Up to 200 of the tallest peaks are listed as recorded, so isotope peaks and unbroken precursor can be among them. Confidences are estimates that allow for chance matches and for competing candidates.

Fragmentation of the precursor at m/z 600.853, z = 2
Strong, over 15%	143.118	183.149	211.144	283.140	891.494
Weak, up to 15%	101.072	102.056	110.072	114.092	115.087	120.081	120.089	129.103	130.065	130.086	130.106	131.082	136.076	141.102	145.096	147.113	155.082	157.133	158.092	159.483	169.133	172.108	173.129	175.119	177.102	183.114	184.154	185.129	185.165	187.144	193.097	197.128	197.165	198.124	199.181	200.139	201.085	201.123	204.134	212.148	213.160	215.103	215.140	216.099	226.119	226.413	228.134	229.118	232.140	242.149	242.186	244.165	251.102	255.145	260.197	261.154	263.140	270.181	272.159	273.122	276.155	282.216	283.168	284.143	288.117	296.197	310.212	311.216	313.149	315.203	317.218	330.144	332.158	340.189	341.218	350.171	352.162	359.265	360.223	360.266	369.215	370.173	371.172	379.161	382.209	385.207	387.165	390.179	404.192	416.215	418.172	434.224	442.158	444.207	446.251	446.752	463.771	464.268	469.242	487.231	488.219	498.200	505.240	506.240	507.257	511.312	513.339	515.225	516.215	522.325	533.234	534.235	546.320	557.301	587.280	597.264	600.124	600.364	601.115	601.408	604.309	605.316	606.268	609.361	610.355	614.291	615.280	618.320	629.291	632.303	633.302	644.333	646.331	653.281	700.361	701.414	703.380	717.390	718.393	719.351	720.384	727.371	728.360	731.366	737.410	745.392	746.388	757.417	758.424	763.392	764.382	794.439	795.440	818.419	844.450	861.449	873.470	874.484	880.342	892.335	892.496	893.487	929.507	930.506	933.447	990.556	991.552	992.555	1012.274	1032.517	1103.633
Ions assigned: 147.113 (y1), 260.197 (y2), 359.265 (y3), 522.325 (y4), 609.361 (y5), 369.215 (y6 2+), 794.439 (y7), 891.494 (y8), 446.251 (y8 2+), 990.556 (y9), 1103.633 (y10), 211.144 (b2), 310.212 (b3), 129.103 (y1-H2O), 130.086 (y1-NH3), 242.186 (y2-H2O), 720.384 (y6-NH3), 183.149 (a2), 282.216 (a3), 155.082 (internal PG), 169.133 (internal VP-CO), 185.165 (internal LV-CO), 197.128 (internal VP), 213.160 (internal LV), 216.099 (internal QS), 251.102 (internal SY), 263.140 (internal YV), 283.140 (internal PGQ), 332.158 (internal SYV-H2O), 350.171 (internal SYV), 370.173 (internal PGQS), 379.161 (internal QSY), 382.209 (internal VPGQ), 533.234 (internal PGQSY), 632.303 (internal PGQSYV), 101.072 (imm(Q)), 136.076 (imm(Y)), 130.106 (y1-H2O M+1), 184.154 (a2 M+1), 212.148 (b2 M+1), 284.143 (internal PGQ M+1), 311.216 (b3 M+1), 360.266 (y3 M+1), 371.172 (internal PGQS M+1), 446.752 (y8 2+ M+1), 534.235 (internal PGQSY M+1), 633.302 (internal PGQSYV M+1), 795.440 (y7 M+1), 892.496 (y8 M+1), 991.552 (y9 M+1), 992.555 (y9 M+2)
Matches:
  PLVPGQSYVLK (prob. 0.99)
Mods: none; Chemical formula: C57H93N13O15; Theoretical neutral mass: 1199.6914 Da; Bond coverage: 10 of 10; Neutral mass: 1199.691 Da; Order taken from the database: none

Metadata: This one is from Methylomonas sp. Sample details: strain: DH-1; material: cells; medium: nitrate mineral salts medium with 20% methane. The protein sample was treated with trypsin for digestion. Measured on Q Exactive Plus (HCD).